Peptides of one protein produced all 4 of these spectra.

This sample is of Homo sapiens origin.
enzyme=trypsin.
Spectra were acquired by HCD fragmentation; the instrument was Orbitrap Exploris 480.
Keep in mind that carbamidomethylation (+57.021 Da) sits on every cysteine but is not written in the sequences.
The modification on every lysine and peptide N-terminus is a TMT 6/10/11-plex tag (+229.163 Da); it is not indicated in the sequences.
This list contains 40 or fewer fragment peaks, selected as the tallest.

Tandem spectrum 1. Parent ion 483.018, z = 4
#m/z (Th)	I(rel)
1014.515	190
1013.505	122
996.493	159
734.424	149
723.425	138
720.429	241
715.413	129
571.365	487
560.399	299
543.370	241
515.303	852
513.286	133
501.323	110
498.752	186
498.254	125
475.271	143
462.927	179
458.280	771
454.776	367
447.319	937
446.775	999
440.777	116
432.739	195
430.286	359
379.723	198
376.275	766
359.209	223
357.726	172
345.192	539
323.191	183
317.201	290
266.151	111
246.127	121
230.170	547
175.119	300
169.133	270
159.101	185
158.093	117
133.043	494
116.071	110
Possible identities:
1) EVGPTNADPVCLAK (99%)
Peak identities: y1 = 376.28 | y2 = 447.32 | y3 = 560.40 | y4 = 720.43 | b1 = 359.21 | b2 = 458.28 | b3 = 515.30 | b8 = 1013.51 | y3-NH3 = 543.37 | b8-NH3 = 996.49 | a2 = 430.29 | C(cam) immonium = 133.04 | whole tag = 230.17

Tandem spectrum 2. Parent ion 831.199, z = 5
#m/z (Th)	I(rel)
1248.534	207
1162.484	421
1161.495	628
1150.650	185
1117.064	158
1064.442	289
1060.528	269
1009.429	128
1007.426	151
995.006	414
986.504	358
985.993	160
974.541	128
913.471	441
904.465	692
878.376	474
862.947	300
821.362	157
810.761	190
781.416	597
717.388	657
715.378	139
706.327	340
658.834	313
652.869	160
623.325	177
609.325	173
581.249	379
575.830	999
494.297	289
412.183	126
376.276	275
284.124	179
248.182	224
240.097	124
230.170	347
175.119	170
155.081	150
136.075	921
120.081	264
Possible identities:
1) ADDKVYPGEQYTYMLLATEEQSPGEGDGNCVTR (99%)
Peak identities: y1 = 175.12 | y6 = 706.33 | y7 = 821.36 | y8 = 878.38 | y9 = 1007.43 | y10 = 1064.44 | y11 = 1161.50 | y11++ = 581.25 | y12 = 1248.53 | b5++ = 494.30 | b6 = 1150.65 | b6++ = 575.83 | b8++ = 652.87 | b9++ = 717.39 | b10++ = 781.42 | b11++ = 862.95 | b12++ = 913.47 | b13++ = 995.01 | b14++ = 1060.53 | b15++ = 1117.06 | b12-H2O++ = 904.47 | b13-H2O++ = 985.99 | PG internal = 155.08 | PGE internal = 284.12 | PGEQ internal = 412.18 | Y immonium = 136.08 | whole tag = 230.17

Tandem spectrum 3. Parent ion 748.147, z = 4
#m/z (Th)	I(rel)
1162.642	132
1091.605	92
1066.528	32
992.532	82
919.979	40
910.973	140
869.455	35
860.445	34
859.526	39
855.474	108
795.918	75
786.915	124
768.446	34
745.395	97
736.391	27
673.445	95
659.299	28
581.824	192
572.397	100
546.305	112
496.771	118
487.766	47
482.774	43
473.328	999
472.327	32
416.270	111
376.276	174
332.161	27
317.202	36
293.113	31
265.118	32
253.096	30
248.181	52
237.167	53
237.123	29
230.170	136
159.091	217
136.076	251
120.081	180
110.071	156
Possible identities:
1) SVPPSASHVAPTETFTYEWTVPK (99%)
Peak identities: y1 = 376.28 | y2 = 473.33 | y2++ = 237.17 | y3 = 572.40 | y4 = 673.45 | y5 = 859.53 | b1 = 317.20 | b2 = 416.27 | b6 = 768.45 | b7 = 855.47 | b8 = 992.53 | b8++ = 496.77 | b9 = 1091.61 | b9++ = 546.31 | b10 = 1162.64 | b10++ = 581.82 | b13++ = 745.40 | b14++ = 795.92 | b15++ = 869.46 | b16++ = 919.98 | b8-H2O++ = 487.77 | b13-H2O++ = 736.39 | b14-H2O++ = 786.92 | b15-H2O++ = 860.45 | b16-H2O++ = 910.97 | TY-CO internal = 237.12 | TY internal = 265.12 | YE internal = 293.11 | H immonium = 110.07 | F immonium = 120.08 | Y immonium = 136.08 | W immonium = 159.09 | whole tag = 230.17

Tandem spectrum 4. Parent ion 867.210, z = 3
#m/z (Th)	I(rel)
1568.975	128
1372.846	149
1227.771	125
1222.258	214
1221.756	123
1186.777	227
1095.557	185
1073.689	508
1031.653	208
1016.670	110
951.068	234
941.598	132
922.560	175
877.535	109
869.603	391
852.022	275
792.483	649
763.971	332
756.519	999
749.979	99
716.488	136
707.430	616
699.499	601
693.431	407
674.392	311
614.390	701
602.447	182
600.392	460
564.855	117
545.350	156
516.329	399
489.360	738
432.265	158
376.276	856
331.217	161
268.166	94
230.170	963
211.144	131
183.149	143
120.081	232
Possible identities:
1) TTIEKPVWLGFLGPIIK (99%)
Peak identities: y1 = 376.28 | y2 = 489.36 | y3 = 602.45 | y4 = 699.50 | y5 = 756.52 | y6 = 869.60 | y7 = 1016.67 | y8 = 1073.69 | y9 = 1186.78 | y10 = 1372.85 | y12 = 1568.98 | b1 = 331.22 | b2 = 432.27 | b3 = 545.35 | b4 = 674.39 | b5 = 1031.65 | b5++ = 516.33 | b6++ = 564.86 | b7 = 1227.77 | b7++ = 614.39 | b8++ = 707.43 | b9++ = 763.97 | b10++ = 792.48 | b12++ = 922.56 | b13++ = 951.07 | PI-CO internal = 183.15 | PI internal = 211.14 | LGP internal = 268.17 | IEK internal = 600.39 | F immonium = 120.08 | whole tag = 230.17

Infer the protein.
Ceruloplasmin (CP, P00450).

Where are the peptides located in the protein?
TTIEKPVWLGFLGPIIK (82-98), ADDKVYPGEQYTYMLLATEEQSPGEGDGNCVTR (145-177), SVPPSASHVAPTETFTYEWTVPK (501-523), EVGPTNADPVCLAK (524-537).

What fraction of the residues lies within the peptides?
8% coverage, from 87 of 1065 residues.